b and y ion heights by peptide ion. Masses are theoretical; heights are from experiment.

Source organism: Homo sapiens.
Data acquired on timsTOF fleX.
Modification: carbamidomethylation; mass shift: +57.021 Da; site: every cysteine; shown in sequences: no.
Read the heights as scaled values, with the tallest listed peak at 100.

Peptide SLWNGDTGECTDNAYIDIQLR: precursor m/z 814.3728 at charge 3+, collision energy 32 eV
757.457/100% = y6
644.373/95% = y5
379.232/77% = y6(2+)
460.764/65% = y7(2+)
741.356/63% = y12(2+)
661.341/62% = y11(2+)
970.936/60% = y17(2+)
1120.436/60% = b10
1120.997/57% = y19(2+)
553.304/55% = y9(2+)
920.520/55% = y7
288.203/52% = y2
387.203/51% = b3
774.342/47% = b7
416.262/47% = y3
884.912/46% = y15(2+)
1027.958/46% = y18(2+)
496.282/40% = y8(2+)
529.346/39% = y4
805.878/34% = y13(2+)
1521.591/34% = b14
673.294/31% = b6
1321.675/31% = y11
558.267/30% = b5
960.406/29% = b9
1336.511/28% = b12
991.557/27% = y8
831.363/25% = b8
1220.627/23% = y10
1105.600/20% = y9
501.246/17% = b4

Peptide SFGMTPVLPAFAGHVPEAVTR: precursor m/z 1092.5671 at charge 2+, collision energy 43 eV
1351.712/100% = y13
833.423/92% = b8
771.436/76% = y7
672.367/69% = y6
1660.917/32% = y16

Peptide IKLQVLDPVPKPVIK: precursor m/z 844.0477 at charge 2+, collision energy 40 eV
877.587/100% = y8
681.466/89% = y6
810.508/75% = b7
1006.630/59% = b9
242.186/50% = b2
992.614/50% = y9
582.397/49% = b5
483.329/48% = b4
1332.825/46% = y12
456.318/43% = y4
695.481/42% = b6
1204.766/40% = y11
1105.698/32% = y10
355.270/22% = b3
359.265/19% = y3
1231.777/19% = b11
907.561/16% = b8
780.534/10% = y7

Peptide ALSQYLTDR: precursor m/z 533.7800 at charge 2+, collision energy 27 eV
504.278/100% = y4
272.160/75% = b3
882.432/68% = y7
391.194/57% = y3
995.516/43% = y8
667.341/42% = y5
795.400/22% = y6
563.282/9% = b5

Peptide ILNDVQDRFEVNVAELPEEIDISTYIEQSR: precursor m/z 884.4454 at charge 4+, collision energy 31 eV
871.939/100% = b15(2+)
798.399/67% = b7
896.447/62% = y7
262.151/61% = y2
807.418/59% = b14(2+)
606.299/56% = y10(2+)
840.410/53% = y14(2+)
492.243/50% = y8(2+)
548.785/50% = y9(2+)
390.210/48% = y3
928.481/47% = b16(2+)
519.252/43% = y4
996.992/43% = y17(2+)
615.809/42% = b10(2+)
795.400/41% = y6
983.479/39% = y8
1106.050/39% = b19(2+)
632.336/37% = y5
1162.592/34% = b20(2+)
1220.106/31% = b21(2+)
722.365/30% = b12(2+)
341.218/29% = b3
1211.590/27% = y10
1096.563/26% = y9
771.899/19% = b13(2+)
1041.529/19% = b18(2+)

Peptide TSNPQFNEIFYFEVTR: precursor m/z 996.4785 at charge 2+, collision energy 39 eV
814.409/100% = y6
651.346/79% = y5
1317.647/79% = y10
528.241/78% = b5
675.310/70% = b6
918.395/69% = b8
1464.716/68% = y11
504.278/64% = y4
1074.562/64% = y8
303.130/63% = b3
1203.604/57% = y9
1031.479/48% = b9
1178.548/48% = b10
789.353/33% = b7
961.478/11% = y7

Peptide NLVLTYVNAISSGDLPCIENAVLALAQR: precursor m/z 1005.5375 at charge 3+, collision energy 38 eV
541.334/100% = b5
803.466/81% = b7
727.893/78% = y13(2+)
558.336/76% = y5
1357.726/62% = y12
374.215/51% = y3
1014.033/49% = y19(2+)
1344.705/49% = y25(2+)
303.178/49% = y2
955.568/47% = y9
1106.573/47% = y21(2+)
917.509/46% = b8
440.287/45% = b4
671.420/45% = y6
1454.778/44% = y13
487.299/40% = y4
1084.611/40% = y10
1288.163/36% = y24(2+)
1101.630/34% = b10
1447.743/33% = b14
770.488/33% = y7
327.203/31% = b3
988.546/31% = b9
1188.662/25% = b11
913.975/23% = y17(2+)
957.491/19% = y18(2+)
841.525/17% = y8
704.398/16% = b6

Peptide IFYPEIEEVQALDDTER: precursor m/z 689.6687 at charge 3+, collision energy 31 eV
635.263/100% = y5
520.236/93% = y4
819.384/91% = y7
822.392/90% = y14(2+)
474.225/80% = y8(2+)
650.318/76% = b5
748.347/74% = y6
947.443/74% = y8
977.457/73% = y16(2+)
903.923/72% = y15(2+)
763.403/56% = b6
1021.488/49% = b8
1248.615/42% = b10
1046.511/35% = y9
892.445/31% = b7
1120.556/11% = b9

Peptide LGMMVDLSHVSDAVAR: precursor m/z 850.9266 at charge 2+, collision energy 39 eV
532.262/100% = b5
717.389/97% = y7
246.156/79% = y2
854.448/61% = y8
647.289/57% = b6
760.373/57% = b7
1169.591/56% = y11
531.289/50% = y5
1399.700/38% = y13
941.480/38% = y9
416.262/36% = y4
1170.565/35% = b11
984.464/33% = b9
1083.533/31% = b10
618.321/24% = y6
847.405/10% = b8
1285.592/10% = b12
1268.659/9% = y12

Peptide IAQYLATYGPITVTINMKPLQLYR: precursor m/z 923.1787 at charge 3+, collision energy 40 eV
1004.058/100% = y17(2+)
922.527/78% = y16(2+)
589.334/65% = b5
1054.582/60% = y18(2+)
476.250/59% = b4
894.016/59% = y15(2+)
1090.101/58% = y19(2+)
981.504/47% = b9
789.462/46% = y6
313.187/45% = b3
660.372/45% = b6
1228.175/38% = y21(2+)
1162.640/35% = y9
1146.643/34% = y20(2+)
761.419/33% = b7
924.483/33% = b8
581.824/30% = y9(2+)
845.490/28% = y14(2+)
1292.688/23% = b12
1048.597/7% = y8
1576.888/6% = y13

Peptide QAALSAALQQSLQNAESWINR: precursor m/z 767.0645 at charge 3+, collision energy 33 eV
875.437/100% = y7
843.932/97% = y14(2+)
723.360/75% = y12(2+)
471.256/75% = b5
726.414/64% = b8
613.330/60% = b7
675.357/58% = y5
559.273/53% = y9(2+)
804.400/49% = y6
989.480/49% = y8
588.325/46% = y4
958.485/44% = y17(2+)
271.140/42% = b3
402.246/42% = y3
879.450/39% = y15(2+)
1117.538/38% = y9
1069.564/34% = b11
542.293/33% = b6
1182.648/32% = b12
1445.713/30% = y12
1230.623/27% = y10
438.222/23% = y7(2+)
854.473/16% = b9
787.390/7% = y13(2+)
1310.706/7% = b13

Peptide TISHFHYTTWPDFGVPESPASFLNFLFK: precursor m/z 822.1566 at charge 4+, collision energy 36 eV
895.420/100% = b15(2+)
1051.984/91% = b18(2+)
748.893/88% = y13(2+)
294.181/85% = y2
592.329/65% = y10(2+)
1183.651/62% = y10
1274.595/59% = b10
700.366/57% = y12(2+)
928.529/56% = y7
1088.516/46% = b9
1015.561/41% = y8
845.886/35% = b14(2+)
781.461/13% = y6